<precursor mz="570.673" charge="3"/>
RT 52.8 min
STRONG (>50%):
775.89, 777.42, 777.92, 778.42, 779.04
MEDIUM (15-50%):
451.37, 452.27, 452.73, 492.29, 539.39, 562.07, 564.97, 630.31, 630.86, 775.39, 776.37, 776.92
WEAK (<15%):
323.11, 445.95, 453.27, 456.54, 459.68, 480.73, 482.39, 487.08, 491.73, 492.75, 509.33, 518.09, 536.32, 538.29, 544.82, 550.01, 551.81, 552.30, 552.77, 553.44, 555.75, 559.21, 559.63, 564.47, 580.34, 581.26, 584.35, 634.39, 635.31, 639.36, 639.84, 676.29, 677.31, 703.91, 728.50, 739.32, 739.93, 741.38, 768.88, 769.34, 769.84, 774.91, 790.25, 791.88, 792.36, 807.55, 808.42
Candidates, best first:
  [+304.2071]-REAIEGGIEK[+304.2071] | 90%
Elemental formula: C62[13C]14H130N16[15N]4O23
Explained intensity: 10%
Cleavages seen: 4 of 9
Protein: ATP synthase subunit b (atpF, A0A291QGD3)
Position in protein: 54-63
Precursor neutral mass: 1708.997 Da
Residues whose order the peaks leave open: R1-E5
Fragment matches: 451.37: y1; 564.97: prec-H2O 3+; 630.31: b9 2+; 452.73: b5 2+; 580.34: y2; 509.33: b7 2+; 807.55: y5; 581.26: y2 isotope

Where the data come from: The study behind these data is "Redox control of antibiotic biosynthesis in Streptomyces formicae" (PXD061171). Sample origin: Streptomyces formicae. Conditions of this sample: material: whole-cell biomass; medium: SFM agar; time: 5 days growth. The sample was digested using trypsin. How were the spectra acquired? On Orbitrap Eclipse, using CID. Fragment tolerance: 0.5 m/z.